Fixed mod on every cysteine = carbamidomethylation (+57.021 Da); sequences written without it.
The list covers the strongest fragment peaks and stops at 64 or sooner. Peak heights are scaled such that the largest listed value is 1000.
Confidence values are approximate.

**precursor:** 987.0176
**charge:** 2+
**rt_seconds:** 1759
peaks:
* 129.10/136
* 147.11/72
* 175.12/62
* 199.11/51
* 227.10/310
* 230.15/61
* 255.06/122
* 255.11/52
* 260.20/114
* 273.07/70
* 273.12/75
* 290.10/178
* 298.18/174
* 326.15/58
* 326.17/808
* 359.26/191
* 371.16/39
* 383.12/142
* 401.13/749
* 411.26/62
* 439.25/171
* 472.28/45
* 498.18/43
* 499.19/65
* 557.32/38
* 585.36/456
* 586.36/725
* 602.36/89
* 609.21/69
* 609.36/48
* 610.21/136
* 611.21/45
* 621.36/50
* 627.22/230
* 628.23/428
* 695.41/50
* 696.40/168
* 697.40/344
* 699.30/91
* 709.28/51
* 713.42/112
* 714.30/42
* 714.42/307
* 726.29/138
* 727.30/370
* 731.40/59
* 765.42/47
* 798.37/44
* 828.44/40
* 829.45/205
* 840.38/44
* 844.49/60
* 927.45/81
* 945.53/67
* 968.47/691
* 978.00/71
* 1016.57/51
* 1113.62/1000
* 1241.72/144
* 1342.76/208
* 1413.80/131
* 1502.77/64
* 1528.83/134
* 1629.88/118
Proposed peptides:
1. GNTATN(+0.98)ATKPATLETGAVVR (confident, 99%)
Formula: C82H141N25O31; Monoisotopic mass: 1972.0225 Da; Mass error: -1.0 ppm; Intensity explained: 23%; Source protein: Elongation factor P (efp, A0A2A6EID5); Residues: 143-162
Assigned peaks: 175.12 (y1), 255.11 (b3-H2O), 273.12 (b3), 326.15 (b4-H2O), 557.32 (y11^2+), 602.36 (y6), 621.36 (y12^2+), 714.30 (b8-H2O), 731.40 (y7), 844.49 (y8), 945.53 (y9), 978.00 (prec-H2O^2+), 1016.57 (y10), 1113.62 (y11), 1241.72 (y12), 1342.76 (y13), 1413.80 (y14), 1528.83 (y15), 1629.88 (y16)

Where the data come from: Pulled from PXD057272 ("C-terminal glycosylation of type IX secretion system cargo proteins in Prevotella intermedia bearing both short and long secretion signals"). Organism: Prevotella intermedia ATCC 25611 = DSM 20706. The sample: strain: ATCC 25611; medium: brain-heart infusion and tryptic soy broth with hemin, vitamin K and cysteine; time: 24 h growth. The proteins underwent trypsin digestion. The data come from Orbitrap Fusion Lumos.